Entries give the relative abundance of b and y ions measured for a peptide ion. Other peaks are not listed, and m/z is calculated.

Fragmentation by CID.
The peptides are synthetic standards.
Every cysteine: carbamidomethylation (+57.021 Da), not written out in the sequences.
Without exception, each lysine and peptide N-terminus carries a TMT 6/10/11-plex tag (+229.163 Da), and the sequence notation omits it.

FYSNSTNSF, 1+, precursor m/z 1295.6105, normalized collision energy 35
377.239 11 b1
540.302 35 b2
627.334 25 b3
741.377 47 b4
756.316 1 y7
828.409 47 b5
919.379 6 y8
929.457 47 b6
1043.500 100 b7
1130.532 94 b8

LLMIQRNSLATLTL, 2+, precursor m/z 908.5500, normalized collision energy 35
343.254 8 b1
456.338 9 b2
549.836 2 b7++
558.822 2 y10++
587.379 12 b3
593.352 6 b8++
615.364 1 y11++
649.894 10 b9++
680.884 1 y12++
685.413 40 b10++
700.463 10 b4
718.435 3 y7
735.937 100 b11++
737.427 2 y13++
792.479 83 b12++
828.521 14 b5
832.477 1 y8
843.003 83 b13++
984.623 3 b6
988.579 6 y9
1098.666 4 b7
1116.637 8 y10
1185.698 5 b8
1229.721 9 y11
1298.782 10 b9
1360.762 11 y12
1369.819 13 b10
1470.866 5 b11
1473.846 13 y13
1583.950 3 b12

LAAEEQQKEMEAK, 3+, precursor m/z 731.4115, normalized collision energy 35
343.254 15 b1
376.276 23 y1
414.291 8 b2
447.313 31 y2
485.328 8 b3
576.355 8 y3
597.352 23 y6++
614.371 23 b4
661.381 8 y7++
678.898 100 b8++
707.396 23 y4
743.414 46 b5
789.932 31 y9++
808.940 23 b10++
836.439 15 y5
854.453 15 y10++
873.461 46 b11++
889.972 31 y11++
908.979 15 b12++
925.490 54 y12++
999.531 8 b7

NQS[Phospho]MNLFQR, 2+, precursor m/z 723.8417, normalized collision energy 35
303.178 13 y2
339.190 1 y5++
344.213 20 b1
404.710 1 y6++
450.246 34 y3
472.272 23 b2
488.210 2 y7++
552.239 3 y8++
563.330 40 y4
639.270 14 b3
677.373 48 y5
770.311 4 b4
808.413 100 y6
884.354 26 b5
975.412 13 y7
997.438 36 b6
1103.470 7 y8
1144.506 16 b7
1272.565 24 b8